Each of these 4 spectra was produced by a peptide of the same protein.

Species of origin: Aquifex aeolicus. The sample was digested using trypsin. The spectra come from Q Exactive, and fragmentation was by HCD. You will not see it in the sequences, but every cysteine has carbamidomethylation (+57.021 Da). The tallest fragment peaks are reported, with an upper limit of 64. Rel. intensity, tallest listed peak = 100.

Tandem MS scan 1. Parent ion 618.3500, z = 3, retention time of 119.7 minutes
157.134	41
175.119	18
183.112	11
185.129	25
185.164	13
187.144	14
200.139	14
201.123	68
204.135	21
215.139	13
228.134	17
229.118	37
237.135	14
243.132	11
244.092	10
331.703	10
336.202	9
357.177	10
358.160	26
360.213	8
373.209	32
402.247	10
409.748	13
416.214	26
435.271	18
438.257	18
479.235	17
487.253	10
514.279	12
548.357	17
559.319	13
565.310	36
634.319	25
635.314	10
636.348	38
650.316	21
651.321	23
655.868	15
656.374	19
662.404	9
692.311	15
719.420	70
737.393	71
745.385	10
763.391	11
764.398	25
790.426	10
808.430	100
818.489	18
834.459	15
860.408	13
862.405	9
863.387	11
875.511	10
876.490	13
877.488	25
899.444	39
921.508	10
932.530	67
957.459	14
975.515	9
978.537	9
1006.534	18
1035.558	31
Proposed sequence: HVVVIGGGVGGIATAYNLR
ID confidence: 0.99
What each peak is:
157.134 IA-28 internal
175.119 y1
185.129 IA internal
200.139 NL-28 internal
228.134 NL internal
237.135 b2
331.703 b7^2+
336.202 b3
360.213 b8^2+
402.247 y3
409.748 b9^2+
435.271 b4
438.257 b10^2+
548.357 b5
565.310 y4
636.348 y5
662.404 b7
719.420 b8
737.393 y6
790.426 y7-18
808.430 y7
818.489 b9
875.511 b10
921.508 y8
932.530 b11
978.537 y9
1035.558 y10

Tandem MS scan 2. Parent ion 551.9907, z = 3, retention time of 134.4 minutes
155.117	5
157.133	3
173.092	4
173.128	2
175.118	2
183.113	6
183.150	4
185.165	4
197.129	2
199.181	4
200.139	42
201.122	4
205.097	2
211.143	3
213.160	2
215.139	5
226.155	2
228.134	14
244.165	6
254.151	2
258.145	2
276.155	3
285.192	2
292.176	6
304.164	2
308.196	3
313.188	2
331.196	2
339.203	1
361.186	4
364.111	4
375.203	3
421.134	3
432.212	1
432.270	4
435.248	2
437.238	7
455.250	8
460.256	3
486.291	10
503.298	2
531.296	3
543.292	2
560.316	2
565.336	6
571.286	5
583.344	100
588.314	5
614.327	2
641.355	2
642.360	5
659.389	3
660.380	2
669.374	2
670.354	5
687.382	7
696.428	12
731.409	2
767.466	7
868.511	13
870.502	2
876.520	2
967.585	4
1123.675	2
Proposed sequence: NIFGVGVVTAIPPIEK
ID confidence: 0.99
What each peak is:
173.092 TA internal
173.128 VT-28 internal
183.113 VT-18 internal
183.150 IP-28 internal
200.139 a2
201.122 VT internal
205.097 FG internal
211.143 IP internal
228.134 b2
258.145 y2-18
276.155 y2
292.176 y5^2+
304.164 FGV internal
308.196 IPP internal
313.188 GVGV internal
361.186 FGVG internal
375.203 b3
437.238 PPIE internal
486.291 y4
503.298 a5
531.296 b5
560.316 a6
565.336 y5-18
571.286 b6-17
583.344 y5
588.314 b6
659.389 a7
669.374 b7-18
670.354 b7-17
687.382 b7
696.428 y6
767.466 y7
868.511 y8
967.585 y9
1123.675 y11

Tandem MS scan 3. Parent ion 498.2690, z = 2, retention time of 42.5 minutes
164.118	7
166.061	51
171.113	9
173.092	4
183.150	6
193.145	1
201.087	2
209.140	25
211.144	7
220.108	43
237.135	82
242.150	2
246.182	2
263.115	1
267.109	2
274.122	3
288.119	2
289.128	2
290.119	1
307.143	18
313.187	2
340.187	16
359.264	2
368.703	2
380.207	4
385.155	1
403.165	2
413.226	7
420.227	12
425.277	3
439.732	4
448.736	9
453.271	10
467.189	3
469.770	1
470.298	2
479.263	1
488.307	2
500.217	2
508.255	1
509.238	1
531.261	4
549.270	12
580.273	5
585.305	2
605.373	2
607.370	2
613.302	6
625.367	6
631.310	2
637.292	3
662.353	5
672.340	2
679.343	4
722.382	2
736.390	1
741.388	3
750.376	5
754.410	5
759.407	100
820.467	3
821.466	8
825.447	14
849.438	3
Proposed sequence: VHPIELCK
ID confidence: 0.99
What each peak is:
183.150 PI-28 internal
209.140 a2
211.144 PI internal
237.135 b2
274.122 LC internal
290.119 y2-17
307.143 y2
340.187 PIE internal
380.207 y6^2+
385.155 ELC-18 internal
403.165 ELC internal
420.227 y3
439.732 y7-18^2+
448.736 y7^2+
453.271 PIEL internal
531.261 y4-18
549.270 y4
613.302 PIELC internal
662.353 y5
759.407 y6

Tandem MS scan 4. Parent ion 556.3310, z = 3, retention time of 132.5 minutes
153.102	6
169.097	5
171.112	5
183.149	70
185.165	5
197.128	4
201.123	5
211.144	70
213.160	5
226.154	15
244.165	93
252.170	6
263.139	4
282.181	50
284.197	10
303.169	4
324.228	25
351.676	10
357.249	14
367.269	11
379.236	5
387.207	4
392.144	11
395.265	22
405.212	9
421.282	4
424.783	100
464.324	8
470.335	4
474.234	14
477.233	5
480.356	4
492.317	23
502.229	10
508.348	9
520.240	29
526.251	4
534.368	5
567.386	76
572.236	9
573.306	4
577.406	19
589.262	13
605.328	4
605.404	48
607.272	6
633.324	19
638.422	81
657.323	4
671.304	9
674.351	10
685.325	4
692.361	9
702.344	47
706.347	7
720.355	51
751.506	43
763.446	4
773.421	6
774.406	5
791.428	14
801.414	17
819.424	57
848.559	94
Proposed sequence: KFEDISVPLAPLLPK
ID confidence: 0.99
What each peak is:
169.097 AP internal
183.149 PL-28 internal
197.128 VP internal
201.123 IS internal
211.144 PL internal
226.154 y2-18
244.165 y2
282.181 PLA internal
284.197 y5^2+
324.228 PLL internal
351.676 b6-18^2+
357.249 y3
379.236 PLAP internal
387.207 b3-18
392.144 FED internal
395.265 LAPL internal
405.212 b3
421.282 PLLP internal
424.783 y8^2+
470.335 y4
492.317 PLAPL internal
502.229 b4-18
520.240 b4
567.386 y5
605.328 a5
605.404 PLAPLL internal
633.324 b5
638.422 y6
692.361 a6
702.344 b6-18
720.355 b6
751.506 y7
791.428 a7
801.414 b7-18
819.424 b7
848.559 y8

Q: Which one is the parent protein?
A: Sulfide-quinone reductase (sqr, O67931).

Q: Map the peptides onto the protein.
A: HVVVIGGGVGGIATAYNLR (4-22), KFEDISVPLAPLLPK (54-68), NIFGVGVVTAIPPIEK (288-303), VHPIELCK (413-420).

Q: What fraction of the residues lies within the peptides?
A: The covered part amounts to 58 of 430 residues (13%).